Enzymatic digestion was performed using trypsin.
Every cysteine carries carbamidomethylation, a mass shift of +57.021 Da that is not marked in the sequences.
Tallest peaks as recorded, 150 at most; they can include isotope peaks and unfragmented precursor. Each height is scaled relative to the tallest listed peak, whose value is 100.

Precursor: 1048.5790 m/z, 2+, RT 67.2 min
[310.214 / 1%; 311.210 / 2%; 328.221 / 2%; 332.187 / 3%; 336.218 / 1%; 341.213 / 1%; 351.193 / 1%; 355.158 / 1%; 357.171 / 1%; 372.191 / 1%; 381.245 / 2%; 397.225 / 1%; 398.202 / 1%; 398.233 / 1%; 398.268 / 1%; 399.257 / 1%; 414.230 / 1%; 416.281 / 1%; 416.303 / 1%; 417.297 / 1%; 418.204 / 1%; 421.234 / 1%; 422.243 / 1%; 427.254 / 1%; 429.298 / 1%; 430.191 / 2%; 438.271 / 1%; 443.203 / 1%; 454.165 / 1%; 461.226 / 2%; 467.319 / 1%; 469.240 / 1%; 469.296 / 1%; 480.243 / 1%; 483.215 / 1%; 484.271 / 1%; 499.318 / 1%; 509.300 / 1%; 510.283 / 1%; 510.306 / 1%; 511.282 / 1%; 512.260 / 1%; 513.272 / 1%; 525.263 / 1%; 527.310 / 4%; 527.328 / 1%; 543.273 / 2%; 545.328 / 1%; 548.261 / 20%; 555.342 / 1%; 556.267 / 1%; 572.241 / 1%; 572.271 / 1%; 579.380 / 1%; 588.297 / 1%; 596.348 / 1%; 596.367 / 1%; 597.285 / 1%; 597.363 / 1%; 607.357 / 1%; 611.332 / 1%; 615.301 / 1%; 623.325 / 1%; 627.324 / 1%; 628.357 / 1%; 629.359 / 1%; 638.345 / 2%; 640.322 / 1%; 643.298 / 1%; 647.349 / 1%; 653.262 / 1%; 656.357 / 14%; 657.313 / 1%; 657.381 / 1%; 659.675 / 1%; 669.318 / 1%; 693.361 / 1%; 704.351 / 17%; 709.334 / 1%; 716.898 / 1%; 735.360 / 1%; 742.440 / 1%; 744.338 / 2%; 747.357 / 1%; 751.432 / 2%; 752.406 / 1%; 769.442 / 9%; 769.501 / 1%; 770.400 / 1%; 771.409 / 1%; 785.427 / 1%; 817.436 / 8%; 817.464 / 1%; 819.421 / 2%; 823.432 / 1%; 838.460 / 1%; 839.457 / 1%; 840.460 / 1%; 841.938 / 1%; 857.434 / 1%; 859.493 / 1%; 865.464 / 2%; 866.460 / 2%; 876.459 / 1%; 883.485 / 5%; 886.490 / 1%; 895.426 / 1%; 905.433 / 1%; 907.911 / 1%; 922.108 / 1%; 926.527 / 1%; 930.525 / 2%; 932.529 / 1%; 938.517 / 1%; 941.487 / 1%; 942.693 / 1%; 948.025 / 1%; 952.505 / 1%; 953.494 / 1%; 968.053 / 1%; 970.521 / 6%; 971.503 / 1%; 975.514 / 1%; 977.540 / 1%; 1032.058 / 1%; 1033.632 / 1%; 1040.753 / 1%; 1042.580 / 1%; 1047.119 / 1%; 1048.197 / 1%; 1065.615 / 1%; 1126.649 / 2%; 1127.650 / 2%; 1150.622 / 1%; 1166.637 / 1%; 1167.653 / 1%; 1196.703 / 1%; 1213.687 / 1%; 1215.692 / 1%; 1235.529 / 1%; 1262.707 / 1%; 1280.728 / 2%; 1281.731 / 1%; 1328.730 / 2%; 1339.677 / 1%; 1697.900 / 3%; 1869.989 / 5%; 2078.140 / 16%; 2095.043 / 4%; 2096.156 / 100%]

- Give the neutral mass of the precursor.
  Applying (m/z − 1.00728) × 2 yields 2095.143 Da.

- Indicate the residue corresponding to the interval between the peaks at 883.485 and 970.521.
  Measured gap 87.036 versus residue mass 87.032: a match to serine (S).

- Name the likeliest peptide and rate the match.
  LLTAQELNSPVILGVSEGAGK
Match confidence: confident

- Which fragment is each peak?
  y_4 at 332.187; y_5 at 461.226; y_6 at 548.261; y_8 at 704.351; y_9 at 817.436; y_10 at 930.525; y_12 at 1126.649; y_13 at 1213.687; y_16++ at 785.427; y_17 at 1697.900; y_19 at 1869.989; b_3 at 328.221; b_4 at 399.257; b_5 at 527.328; b_6 at 656.357; b_7 at 769.442; b_8 at 883.485; b_9 at 970.521; b_11 at 1166.637; y_17-H2O++ at 840.460; y_18-NH3++ at 876.459; b_3-H2O at 310.214; b_4-H2O at 381.245; b_5-H2O at 509.300; b_5-NH3 at 510.283; b_6-H2O at 638.345; b_7-H2O at 751.432; b_7-NH3 at 752.406; b_8-H2O at 865.464; b_9-H2O at 952.505; b_9-NH3 at 953.494; b_12-NH3 at 1262.707; parent at 2096.156; NSPV internal at 398.202; LTAQ internal at 414.230; TAQE internal at 430.191; PVILGV internal at 579.380; b_5-H2O iso1 at 510.306; b_5-NH3 iso1 at 511.282; b_8-H2O iso1 at 866.460; y_12 iso1 at 1127.650

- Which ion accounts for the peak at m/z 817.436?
  m/z: 817.436 | Ion: y_9 | Description: the last 9 residues (LGVSEGAGK), charge 1+

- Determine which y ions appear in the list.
  y4, y5, y6, y8, y9, y10, y12, y13, y16, y17 and y19.